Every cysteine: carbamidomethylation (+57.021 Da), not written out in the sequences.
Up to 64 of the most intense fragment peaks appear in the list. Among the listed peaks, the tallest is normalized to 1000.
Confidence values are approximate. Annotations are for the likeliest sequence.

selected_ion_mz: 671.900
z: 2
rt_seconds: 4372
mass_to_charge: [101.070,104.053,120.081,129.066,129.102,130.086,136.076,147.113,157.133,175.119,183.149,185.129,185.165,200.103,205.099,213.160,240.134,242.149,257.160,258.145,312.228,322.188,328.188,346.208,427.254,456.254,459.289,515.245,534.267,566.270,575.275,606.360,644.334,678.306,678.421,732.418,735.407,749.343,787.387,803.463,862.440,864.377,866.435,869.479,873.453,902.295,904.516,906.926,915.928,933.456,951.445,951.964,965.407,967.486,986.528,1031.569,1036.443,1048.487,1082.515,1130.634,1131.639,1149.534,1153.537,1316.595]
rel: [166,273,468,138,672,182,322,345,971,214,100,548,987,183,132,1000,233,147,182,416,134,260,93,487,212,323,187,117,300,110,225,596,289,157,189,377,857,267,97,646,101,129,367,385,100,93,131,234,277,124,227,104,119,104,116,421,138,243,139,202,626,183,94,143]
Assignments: y1 at 147.11 | y7 at 732.42 | y8 at 803.46 | y10 at 1031.57 | y11 at 1130.63 | b2 at 213.16 | b3 at 312.23 | b4 at 427.25 | y1-H2O at 129.10 | y1-NH3 at 130.09 | a2 at 185.17 | TGV-H2O internal at 240.13 | TGV internal at 258.15 | VDI internal at 328.19
Possible sequences:
1) LVVDIATLNTGVK, probability 99%
Intensity explained: 32% | Cleavages seen: 6 of 12 | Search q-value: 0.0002 | Species: Drosophila melanogaster | Residues the ladder does not order: L1-V2, T7-V12
Apparently also in the isolation window: LAGAEKEYADTMEFLAQK, charge 3, m/z 672.33; its peaks: b2 at 185.13 | b3 at 242.15 | y3 at 346.21 | y4 at 459.29 | y5 at 606.36 | y6 at 735.41 | y8 at 967.49 | b10 at 1048.49 | y9 at 1082.52 | b11 at 1149.53

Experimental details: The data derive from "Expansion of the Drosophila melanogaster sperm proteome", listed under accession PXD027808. The sample originates from Drosophila melanogaster. Sample conditions: strain: w1118; material: sperm from seminal vesicles; time: 7 days old; medium: cornmeal medium. Protein cleavage by trypsin. MS/MS acquired on Q Exactive.